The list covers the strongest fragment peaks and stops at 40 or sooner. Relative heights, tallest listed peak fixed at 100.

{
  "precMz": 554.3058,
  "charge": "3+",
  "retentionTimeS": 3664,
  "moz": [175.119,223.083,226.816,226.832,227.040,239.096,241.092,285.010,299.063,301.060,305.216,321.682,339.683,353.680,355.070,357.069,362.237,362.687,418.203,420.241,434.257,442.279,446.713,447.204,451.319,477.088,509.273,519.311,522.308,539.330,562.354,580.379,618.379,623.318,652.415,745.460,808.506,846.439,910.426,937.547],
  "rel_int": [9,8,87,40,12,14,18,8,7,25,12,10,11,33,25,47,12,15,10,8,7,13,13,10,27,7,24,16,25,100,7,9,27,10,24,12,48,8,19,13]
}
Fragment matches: 175.119 (y1); 305.216 (whole tag); 362.237 (b1); 442.279 (y4); 509.273 (b2); 522.308 (y5-NH3); 539.330 (y5); 623.318 (b3); 652.415 (y6); 808.506 (y8); 910.426 (b6); 937.547 (y9)
Best match: [TMTpro]-GM[Oxidation]NTEGVLPGPLR
Estimated confidence: 99%
Next best: none
Theoretical neutral mass: 1659.8939 Da
Bond coverage: 10 of 12
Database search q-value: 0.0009
Observed mass: 1659.896 Da
Residues the ladder does not order: G10-L12

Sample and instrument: Cleaved with trypsin. Data were collected on Orbitrap Fusion Lumos.